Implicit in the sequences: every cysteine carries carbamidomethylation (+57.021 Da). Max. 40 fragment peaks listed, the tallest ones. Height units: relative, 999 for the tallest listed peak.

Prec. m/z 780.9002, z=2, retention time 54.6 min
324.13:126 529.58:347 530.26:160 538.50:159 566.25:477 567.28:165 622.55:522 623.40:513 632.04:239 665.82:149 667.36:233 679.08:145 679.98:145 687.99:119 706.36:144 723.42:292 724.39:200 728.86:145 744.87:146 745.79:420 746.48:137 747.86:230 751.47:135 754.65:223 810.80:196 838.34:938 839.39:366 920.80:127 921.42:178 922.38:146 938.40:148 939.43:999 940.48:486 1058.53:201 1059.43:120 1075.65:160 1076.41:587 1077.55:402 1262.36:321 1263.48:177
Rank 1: NALWHTGNTPGQVR[Label:13C(6)15N(4)]
Probability correct: 0.99
Next best: -
Modified residues: a heavy SILAC label on R14
Chemical formula: C61[13C]6H103N19[15N]4O20
Precursor mass error: +1.7 ppm
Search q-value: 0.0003
Precursor neutral mass: 1559.786 Da
Annotation: {"y9": 939.43, "y8": 838.34, "y10": 1076.41, "y9 M+1": 940.48, "y5": 566.25, "y10 M+1": 1077.55, "y8 M+1": 839.39, "y11": 1262.36, "b6": 723.42, "y11^2": 632.04, "y6": 667.36, "y10-18": 1058.53, "y9-18": 921.42, "y11 M+1": 1263.48, "y5 M+1": 567.28, "b6-17": 706.36, "y10-18 M+1": 1059.43}

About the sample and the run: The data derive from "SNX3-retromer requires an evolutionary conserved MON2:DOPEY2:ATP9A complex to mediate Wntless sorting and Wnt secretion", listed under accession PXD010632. Species of origin: Homo sapiens. Recorded for this sample: strain: RPE-1; material: cell lysate; extract: GFP nanotrap immunoprecipitation; silac channels: GFP (light), GFP-SNX3 (medium), GFP-SNX12 (heavy). Protein cleavage by trypsin. Note that the data were acquired on LTQ Orbitrap Velos with CID fragmentation. Fragment tolerance: 0.5 m/z.